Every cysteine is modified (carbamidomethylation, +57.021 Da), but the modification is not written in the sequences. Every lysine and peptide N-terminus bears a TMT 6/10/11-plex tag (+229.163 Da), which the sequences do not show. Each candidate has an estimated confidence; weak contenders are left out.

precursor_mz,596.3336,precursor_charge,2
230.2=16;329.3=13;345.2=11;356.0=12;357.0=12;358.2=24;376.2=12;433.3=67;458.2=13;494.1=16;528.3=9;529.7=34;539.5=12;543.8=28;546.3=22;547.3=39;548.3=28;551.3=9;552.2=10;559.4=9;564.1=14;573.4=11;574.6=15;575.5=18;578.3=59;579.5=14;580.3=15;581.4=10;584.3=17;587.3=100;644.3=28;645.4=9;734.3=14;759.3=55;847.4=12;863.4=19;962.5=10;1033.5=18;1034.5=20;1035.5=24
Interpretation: VEADDGK
Match probability: 99%
Alternatives: none in contention
Formula: C45[13C]8H88N10[15N]2O18
Intensity explained: 44%
Bond coverage: 5 of 6
Source protein: CD2-associated protein (Cd2ap, F1LRS8)
Position in protein: 571-577
Fragment assignments: 329.3 b1, 358.2 y1-18, 376.2 y1, 433.3 y2, 458.2 b2, 548.3 y3, 587.3 precursor-18^2, 644.3 b4, 645.4 b4 isotope, 734.3 y5, 759.3 b5, 863.4 y6

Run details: Species: Rattus norvegicus. Conditions of this sample: strain: Han Wistar (RjHan:WI); time: 12 weeks on diet; diet: CDAA and CSAA animals mixed in one TMT plex. The proteins underwent trypsin digestion. Mass spectrometer: Orbitrap Fusion Lumos. Fragmentation method: CID. Low-resolution MS/MS; allow 0.5 m/z on fragment masses.